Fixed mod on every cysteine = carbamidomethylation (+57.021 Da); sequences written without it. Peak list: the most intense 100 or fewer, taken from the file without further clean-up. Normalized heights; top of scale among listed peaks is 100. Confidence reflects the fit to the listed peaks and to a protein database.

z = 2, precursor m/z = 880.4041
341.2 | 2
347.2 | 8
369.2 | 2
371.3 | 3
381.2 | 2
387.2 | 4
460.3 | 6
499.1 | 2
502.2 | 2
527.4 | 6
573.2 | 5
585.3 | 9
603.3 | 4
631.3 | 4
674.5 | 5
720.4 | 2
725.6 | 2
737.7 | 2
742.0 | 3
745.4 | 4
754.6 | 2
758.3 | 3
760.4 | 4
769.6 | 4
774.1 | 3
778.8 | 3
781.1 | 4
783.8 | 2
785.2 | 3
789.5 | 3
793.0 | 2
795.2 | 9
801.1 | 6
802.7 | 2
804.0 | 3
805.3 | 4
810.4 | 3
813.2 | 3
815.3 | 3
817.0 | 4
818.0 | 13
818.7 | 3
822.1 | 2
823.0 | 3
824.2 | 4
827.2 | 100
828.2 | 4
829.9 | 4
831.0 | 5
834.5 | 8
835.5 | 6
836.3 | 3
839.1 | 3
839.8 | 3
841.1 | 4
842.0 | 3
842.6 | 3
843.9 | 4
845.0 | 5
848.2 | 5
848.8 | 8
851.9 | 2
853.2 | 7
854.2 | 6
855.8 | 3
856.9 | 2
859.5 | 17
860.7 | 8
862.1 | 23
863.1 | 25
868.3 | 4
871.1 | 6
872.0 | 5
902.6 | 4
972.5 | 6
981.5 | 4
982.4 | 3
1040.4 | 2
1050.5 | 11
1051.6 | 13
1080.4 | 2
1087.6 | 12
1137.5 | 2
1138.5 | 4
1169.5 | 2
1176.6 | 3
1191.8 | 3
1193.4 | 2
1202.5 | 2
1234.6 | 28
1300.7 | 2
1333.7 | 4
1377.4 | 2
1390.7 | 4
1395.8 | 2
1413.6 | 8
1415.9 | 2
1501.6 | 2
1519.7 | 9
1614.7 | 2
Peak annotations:
- 347.2: y3 +ATR
- 460.3: y4 +L
- 795.2: y13++
- 387.2: b4
- 603.3: b6 +ES
- 1413.6: b12
- 369.2: b4-H2O
- 585.3: b6-H2O
- 1169.5: b10-H2O
Rank 1: LGTDESCFNM(diox)ILATR
Posterior probability: 0.35
Alternatives: none of these 0.65
Observed mass: 1758.794 Da

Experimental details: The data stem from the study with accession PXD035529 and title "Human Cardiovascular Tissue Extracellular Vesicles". The sample: organism: Homo sapiens; material: aortic valve tissue extracellular vesicles. The sample was digested using trypsin. MS2 spectra: CID, acquired on Orbitrap Fusion Lumos. The fragment scans are low resolution (about ±0.5 m/z).